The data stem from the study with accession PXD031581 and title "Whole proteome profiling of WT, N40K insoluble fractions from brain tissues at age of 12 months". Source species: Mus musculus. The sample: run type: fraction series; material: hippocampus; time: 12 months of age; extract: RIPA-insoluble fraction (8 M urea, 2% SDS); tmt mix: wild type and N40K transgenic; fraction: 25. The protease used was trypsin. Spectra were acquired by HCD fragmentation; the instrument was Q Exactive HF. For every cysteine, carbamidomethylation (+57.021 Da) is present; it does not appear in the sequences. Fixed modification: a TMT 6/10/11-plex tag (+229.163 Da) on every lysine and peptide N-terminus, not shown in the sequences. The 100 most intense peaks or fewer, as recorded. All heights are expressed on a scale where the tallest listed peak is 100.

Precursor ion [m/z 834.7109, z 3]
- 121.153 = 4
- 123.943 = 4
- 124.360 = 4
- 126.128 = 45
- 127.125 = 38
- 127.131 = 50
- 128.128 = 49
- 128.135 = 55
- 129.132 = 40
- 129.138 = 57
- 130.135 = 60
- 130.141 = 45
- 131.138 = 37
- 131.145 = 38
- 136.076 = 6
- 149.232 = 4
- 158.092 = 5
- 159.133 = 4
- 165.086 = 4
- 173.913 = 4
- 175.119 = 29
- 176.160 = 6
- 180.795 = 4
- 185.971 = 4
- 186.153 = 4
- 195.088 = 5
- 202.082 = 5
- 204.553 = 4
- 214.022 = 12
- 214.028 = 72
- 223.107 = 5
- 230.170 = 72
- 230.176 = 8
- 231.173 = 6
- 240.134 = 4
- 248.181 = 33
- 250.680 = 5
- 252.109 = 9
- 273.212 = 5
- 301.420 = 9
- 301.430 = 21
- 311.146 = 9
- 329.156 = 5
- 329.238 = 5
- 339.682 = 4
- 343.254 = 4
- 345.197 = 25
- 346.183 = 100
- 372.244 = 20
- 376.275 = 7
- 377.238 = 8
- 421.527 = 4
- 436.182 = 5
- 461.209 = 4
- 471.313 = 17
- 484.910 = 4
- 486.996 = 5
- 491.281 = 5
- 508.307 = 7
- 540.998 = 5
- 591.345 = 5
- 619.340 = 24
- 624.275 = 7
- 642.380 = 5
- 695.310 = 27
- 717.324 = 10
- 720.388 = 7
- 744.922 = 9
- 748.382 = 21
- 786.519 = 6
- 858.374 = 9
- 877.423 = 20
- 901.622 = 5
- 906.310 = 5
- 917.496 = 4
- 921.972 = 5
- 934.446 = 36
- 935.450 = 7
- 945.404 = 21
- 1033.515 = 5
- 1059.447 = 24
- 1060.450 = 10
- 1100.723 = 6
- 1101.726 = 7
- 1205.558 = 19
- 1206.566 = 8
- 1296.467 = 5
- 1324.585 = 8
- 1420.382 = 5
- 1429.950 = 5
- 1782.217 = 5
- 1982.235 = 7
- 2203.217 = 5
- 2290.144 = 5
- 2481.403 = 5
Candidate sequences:
1) FNQEEGVGDTHNSYAYDGNR | 0.99
Molecular formula: C103[13C]4H153N30[15N]O39
Mass error: +2.5 ppm
Share of listed intensity explained: 69%
Organism: Mus musculus
Peak annotations:
175.119 → y1+
346.183 → y3+
461.209 → y4+
624.275 → y5+
695.310 → y6+
858.374 → y7+
945.404 → y8+
1059.447 → y9+
377.238 → b1+
491.281 → b2+
619.340 → b3+
748.382 → b4+
877.423 → b5+
934.446 → b6+
1033.515 → b7+
1205.558 → b9+
158.092 → y1-NH3+
329.156 → y3-NH3+
591.345 → a3+
720.388 → a4+
202.082 → internal NS
252.109 → internal HN
436.182 → internal NSYA
136.076 → immonium Y
230.170 → intact tag
126.128 → reporter
127.125 → reporter
127.131 → reporter
128.128 → reporter
128.135 → reporter
129.132 → reporter
129.138 → reporter
130.135 → reporter
130.141 → reporter
131.138 → reporter
131.145 → reporter
231.173 → intact tag 13C
935.450 → b6+ 13C
1060.450 → y9+ 13C
1206.566 → b9+ 13C